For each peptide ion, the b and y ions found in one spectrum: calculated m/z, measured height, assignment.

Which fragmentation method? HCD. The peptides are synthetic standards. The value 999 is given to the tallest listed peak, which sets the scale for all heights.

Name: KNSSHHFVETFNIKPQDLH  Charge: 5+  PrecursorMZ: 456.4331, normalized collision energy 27
m/z: 156.08 Int.: 609 <y1>
m/z: 269.16 Int.: 230 <y2>
m/z: 305.15 Int.: 60 <y5(2+)>
m/z: 322.18 Int.: 40 <y8(3+)>
m/z: 346.17 Int.: 80 <b6(2+)>
m/z: 356.17 Int.: 70 <b9(3+)>
m/z: 369.20 Int.: 170 <y6(2+)>
m/z: 371.20 Int.: 50 <y9(3+)>
m/z: 384.19 Int.: 80 <y3>
m/z: 389.86 Int.: 60 <b10(3+)>
m/z: 419.70 Int.: 240 <b7(2+)>
m/z: 425.74 Int.: 130 <y7(2+)>
m/z: 469.24 Int.: 380 <b8(2+)>
m/z: 482.76 Int.: 999 <y8(2+)>
m/z: 533.76 Int.: 589 <b9(2+)>
m/z: 554.27 Int.: 80 <b5>
m/z: 556.30 Int.: 310 <y9(2+)>
m/z: 584.28 Int.: 629 <b10(2+)>
m/z: 606.82 Int.: 60 <y10(2+)>
m/z: 609.30 Int.: 639 <y5>
m/z: 657.81 Int.: 50 <b11(2+)>
m/z: 737.39 Int.: 150 <y6>
m/z: 838.40 Int.: 40 <b7>

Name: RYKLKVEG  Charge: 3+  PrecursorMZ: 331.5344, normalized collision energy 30
m/z: 205.08 Int.: 50 <y2>
m/z: 224.64 Int.: 40 <b3(2+)>
m/z: 273.17 Int.: 20 <y5(2+)>
m/z: 281.18 Int.: 270 <b4(2+)>
m/z: 304.15 Int.: 140 <y3>
m/z: 320.17 Int.: 999 <b2>
m/z: 345.23 Int.: 460 <b5(2+)>
m/z: 394.76 Int.: 310 <b6(2+)>
m/z: 432.25 Int.: 390 <y4>
m/z: 448.27 Int.: 839 <b3>
m/z: 459.28 Int.: 130 <b7(2+)>
m/z: 545.33 Int.: 180 <y5>
m/z: 561.35 Int.: 340 <b4>
m/z: 673.42 Int.: 50 <y6>
m/z: 689.45 Int.: 220 <b5>

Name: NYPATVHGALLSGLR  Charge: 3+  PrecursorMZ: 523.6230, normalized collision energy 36
m/z: 175.12 Int.: 136 <y1>
m/z: 278.11 Int.: 74 <b2>
m/z: 345.22 Int.: 74 <y3>
m/z: 432.26 Int.: 234 <y4>
m/z: 462.27 Int.: 691 <y9(2+)>
m/z: 511.81 Int.: 99 <y10(2+)>
m/z: 545.34 Int.: 210 <y5>
m/z: 562.33 Int.: 111 <y11(2+)>
m/z: 597.85 Int.: 197 <y12(2+)>
m/z: 646.38 Int.: 321 <y13(2+)>
m/z: 658.42 Int.: 185 <y6>
m/z: 729.46 Int.: 185 <y7>
m/z: 786.48 Int.: 999 <y8>
m/z: 923.54 Int.: 728 <y9>
m/z: 1022.61 Int.: 111 <y10>
m/z: 1123.66 Int.: 62 <y11>
m/z: 1194.70 Int.: 37 <y12>

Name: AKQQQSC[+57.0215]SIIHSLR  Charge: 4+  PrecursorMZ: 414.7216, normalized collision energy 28
m/z: 110.07 Int.: 150 <immonium H>
m/z: 175.12 Int.: 130 <y1>
m/z: 200.14 Int.: 180 <b2>
m/z: 228.63 Int.: 120 <b4(2+)>
m/z: 256.65 Int.: 260 <y4(2+)>
m/z: 288.20 Int.: 70 <y2>
m/z: 292.66 Int.: 50 <b5(2+)>
m/z: 313.19 Int.: 280 <y5(2+)>
m/z: 328.20 Int.: 120 <b3>
m/z: 329.18 Int.: 40 <y8(3+)>
m/z: 336.18 Int.: 30 <b6(2+)>
m/z: 358.19 Int.: 90 <y9(3+)>
m/z: 369.73 Int.: 130 <y6(2+)>
m/z: 375.24 Int.: 440 <y3>
m/z: 413.25 Int.: 529 <y7(2+)>
m/z: 456.26 Int.: 160 <b4>
m/z: 493.27 Int.: 589 <y8(2+)>
m/z: 512.29 Int.: 999 <y4>
m/z: 528.95 Int.: 260 <y13(3+)>
m/z: 536.78 Int.: 559 <y9(2+)>
m/z: 584.32 Int.: 60 <b5>
m/z: 600.81 Int.: 40 <y10(2+)>
m/z: 625.38 Int.: 639 <y5>
m/z: 671.35 Int.: 20 <b6>
m/z: 738.46 Int.: 150 <y6>
m/z: 825.49 Int.: 270 <y7>
m/z: 831.38 Int.: 10 <b7>
m/z: 985.52 Int.: 20 <y8>
m/z: 1072.56 Int.: 10 <y9>